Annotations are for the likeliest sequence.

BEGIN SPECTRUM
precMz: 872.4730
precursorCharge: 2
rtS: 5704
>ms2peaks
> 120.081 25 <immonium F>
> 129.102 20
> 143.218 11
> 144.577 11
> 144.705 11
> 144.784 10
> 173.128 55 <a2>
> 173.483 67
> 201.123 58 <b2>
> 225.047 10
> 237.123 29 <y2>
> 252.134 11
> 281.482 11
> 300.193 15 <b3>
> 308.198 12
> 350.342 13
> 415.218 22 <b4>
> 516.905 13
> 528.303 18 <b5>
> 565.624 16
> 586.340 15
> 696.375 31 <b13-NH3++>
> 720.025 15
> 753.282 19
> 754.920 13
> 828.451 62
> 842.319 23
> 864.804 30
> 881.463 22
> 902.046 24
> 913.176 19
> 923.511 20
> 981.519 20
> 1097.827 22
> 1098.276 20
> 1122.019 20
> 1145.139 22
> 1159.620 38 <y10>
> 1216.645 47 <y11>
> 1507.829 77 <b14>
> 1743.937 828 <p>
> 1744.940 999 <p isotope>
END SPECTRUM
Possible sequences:
1. SLVDLGPPLMEKQVFA | strong
Mods: none
Formula: C80H130N18O23S
Matched intensity: 79%
Bond coverage: 6 of 15
Protein: Sickle tail protein homolog (KIAA1217, Q5T5P2)
Residues: 532-547
Observed mass: 1742.931 Da

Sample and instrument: Taxonomy: Homo sapiens. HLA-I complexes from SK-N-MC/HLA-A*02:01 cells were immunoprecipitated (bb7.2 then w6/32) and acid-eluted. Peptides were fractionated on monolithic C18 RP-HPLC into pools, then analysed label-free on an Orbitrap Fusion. The sample: run type: fraction series; strain: SK-N-MC expressing HLA-A*02:01; material: cells; health: Ewing sarcoma; treatment: untreated; extract: HLA class I peptides (bb7.2 immunoprecipitation); fraction: 7. There was no protease digestion in this experiment. The data come from Orbitrap Fusion.